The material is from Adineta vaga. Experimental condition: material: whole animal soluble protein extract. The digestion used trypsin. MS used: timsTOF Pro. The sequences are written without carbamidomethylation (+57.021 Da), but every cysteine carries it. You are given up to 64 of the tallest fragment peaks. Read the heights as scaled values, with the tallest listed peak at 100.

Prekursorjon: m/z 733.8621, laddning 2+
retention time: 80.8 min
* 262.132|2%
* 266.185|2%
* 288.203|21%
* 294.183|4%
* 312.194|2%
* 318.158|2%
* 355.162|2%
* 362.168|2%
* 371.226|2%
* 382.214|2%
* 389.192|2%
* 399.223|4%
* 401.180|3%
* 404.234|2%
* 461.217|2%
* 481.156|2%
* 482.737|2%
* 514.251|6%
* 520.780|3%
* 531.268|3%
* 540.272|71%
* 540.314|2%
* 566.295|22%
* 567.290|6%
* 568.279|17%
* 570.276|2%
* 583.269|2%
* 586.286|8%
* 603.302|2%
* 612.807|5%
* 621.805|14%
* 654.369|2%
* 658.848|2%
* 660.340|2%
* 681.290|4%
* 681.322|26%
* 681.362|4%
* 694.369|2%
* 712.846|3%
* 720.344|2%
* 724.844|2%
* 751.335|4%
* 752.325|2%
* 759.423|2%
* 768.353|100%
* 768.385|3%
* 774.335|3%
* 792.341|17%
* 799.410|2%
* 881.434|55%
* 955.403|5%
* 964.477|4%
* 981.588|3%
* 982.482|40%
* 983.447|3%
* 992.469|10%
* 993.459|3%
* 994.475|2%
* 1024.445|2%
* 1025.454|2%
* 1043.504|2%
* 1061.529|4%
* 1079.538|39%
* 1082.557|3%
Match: [Gln->pyro-Glu]-QLYPTLSDYDIR
Probability: 99%
Modified residues: cyclisation to pyroglutamate on the N-terminus; Formula: C67H99N15O22; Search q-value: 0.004; Precursor neutral mass: 1465.710 Da
Peaks accounted for: 288.203 (y2), 294.183 (internal-PTL-H2O), 312.194 (internal-PTL), 399.223 (internal-PTLS), 481.156 (internal-SDYD), 482.737 (y8-H2O++), 514.251 (internal-PTLSD), 531.268 (y9-H2O++), 540.272 (y9++), 566.295 (y4), 568.279 (b5-H2O), 586.286 (b5), 621.805 (y10++), 681.322 (y5), 681.362 (b6-H2O), 768.353 (y6), 881.434 (y7), 964.477 (y8-H2O), 982.482 (y8), 1061.529 (y9-H2O), 1079.538 (y9)